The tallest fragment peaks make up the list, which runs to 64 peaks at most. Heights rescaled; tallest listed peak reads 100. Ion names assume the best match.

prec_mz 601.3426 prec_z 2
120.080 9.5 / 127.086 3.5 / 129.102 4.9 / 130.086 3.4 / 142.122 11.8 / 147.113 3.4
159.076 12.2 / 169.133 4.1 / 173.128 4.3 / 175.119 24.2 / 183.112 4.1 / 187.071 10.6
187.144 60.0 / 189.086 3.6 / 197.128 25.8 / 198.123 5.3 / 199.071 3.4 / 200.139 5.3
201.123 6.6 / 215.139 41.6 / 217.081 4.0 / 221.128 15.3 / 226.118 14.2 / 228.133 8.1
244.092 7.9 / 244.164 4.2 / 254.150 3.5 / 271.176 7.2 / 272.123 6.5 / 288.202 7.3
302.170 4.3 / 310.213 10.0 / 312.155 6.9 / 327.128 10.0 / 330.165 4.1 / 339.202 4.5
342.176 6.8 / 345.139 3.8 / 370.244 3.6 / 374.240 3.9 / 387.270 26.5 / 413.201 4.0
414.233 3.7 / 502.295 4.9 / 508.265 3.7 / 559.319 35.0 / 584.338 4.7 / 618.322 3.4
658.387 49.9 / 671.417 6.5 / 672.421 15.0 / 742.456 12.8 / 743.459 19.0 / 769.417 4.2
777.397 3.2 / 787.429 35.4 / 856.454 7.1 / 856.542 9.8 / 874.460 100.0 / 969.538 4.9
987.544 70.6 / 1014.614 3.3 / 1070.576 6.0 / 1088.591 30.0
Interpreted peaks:
y1 175.119
y2 288.202
y3 387.270
y4 502.295
y5 559.319
y6 658.387
y7 787.429
y8 874.460
y9 987.544
y10 1088.591
b2 215.139
y2-NH3 271.176
y3-NH3 370.244
y7-H2O 769.417
y8-H2O 856.454
y9-H2O 969.538
y10-H2O 1070.576
b2-H2O 197.128
b3-H2O 310.213
a2 187.144
internal LS-CO 173.128
internal LS-H2O 183.112
internal SQ[+0.9840]-CO 189.086
internal SQ[+0.9840]-H2O 199.071
internal LS 201.123
internal SQ[+0.9840] 217.081
internal VGD 272.123
internal TLS 302.170
internal LSQ[+0.9840]-H2O 312.155
internal LSQ[+0.9840] 330.165
Candidates, best first: {"ITLSQ[+0.9840]VGDVLR": "99%"}
Explained intensity: 71%
From protein: Myosin light chain 1/3, skeletal muscle isoform (MYL1, P05976)
Position in protein: 70-80
Species: Homo sapiens
Measured neutral mass: 1200.671 Da
Order not fixed by the main ion series: none

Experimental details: In terms of species, the sample is from Homo sapiens. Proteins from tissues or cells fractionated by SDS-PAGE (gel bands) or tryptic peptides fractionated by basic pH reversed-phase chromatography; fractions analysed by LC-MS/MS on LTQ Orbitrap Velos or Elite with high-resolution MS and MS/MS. Conditions of this sample: clinical group: histologically normal; time: adult; material: esophagus; extract: basic reversed-phase peptide fractionation; method: basic reversed-phase fractionation, LTQ Orbitrap Elite; fraction: 17. The sample was digested using trypsin. For these spectra the fragmentation method was HCD.